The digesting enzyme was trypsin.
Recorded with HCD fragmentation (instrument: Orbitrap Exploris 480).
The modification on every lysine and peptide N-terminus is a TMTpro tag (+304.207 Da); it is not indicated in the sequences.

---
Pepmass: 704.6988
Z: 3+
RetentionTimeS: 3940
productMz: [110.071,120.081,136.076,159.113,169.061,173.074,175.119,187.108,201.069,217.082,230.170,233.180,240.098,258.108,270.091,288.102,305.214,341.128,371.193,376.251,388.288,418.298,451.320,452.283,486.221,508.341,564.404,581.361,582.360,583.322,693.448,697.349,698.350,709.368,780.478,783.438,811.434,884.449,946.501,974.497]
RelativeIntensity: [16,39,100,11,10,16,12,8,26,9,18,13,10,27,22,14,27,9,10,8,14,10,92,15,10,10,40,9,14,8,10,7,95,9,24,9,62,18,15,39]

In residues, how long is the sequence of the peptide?
Residues: 13.

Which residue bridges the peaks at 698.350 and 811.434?
gap=113.084; residue=leucine or isoleucine (L/I); residue mass=113.084

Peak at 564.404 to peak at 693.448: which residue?
Delta = 129.044; match: glutamate (E) (residue mass 129.043).

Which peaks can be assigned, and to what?
y1+ +K = 451.320 | y2+ +L = 564.404 | y3+ +E = 693.448 | y4+ +S = 780.478 | b1+ +F = 452.283 | b2+ +M = 583.322 | b3+ +D = 698.350 | b4+ +L = 811.434 | b5+ +Y = 974.497 | a4+ = 783.438 | a5+ = 946.501 | internal-PC-CO = 173.074 | internal-PC = 201.069 | internal-SE = 217.082 | internal-PCS-H2O = 270.091 | internal-PCS = 288.102 | immonium F = 120.081 | immonium Y = 136.076 | cleaved tag = 305.214

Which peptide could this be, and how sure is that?
FMDLYPCSASELK (prob. 99%)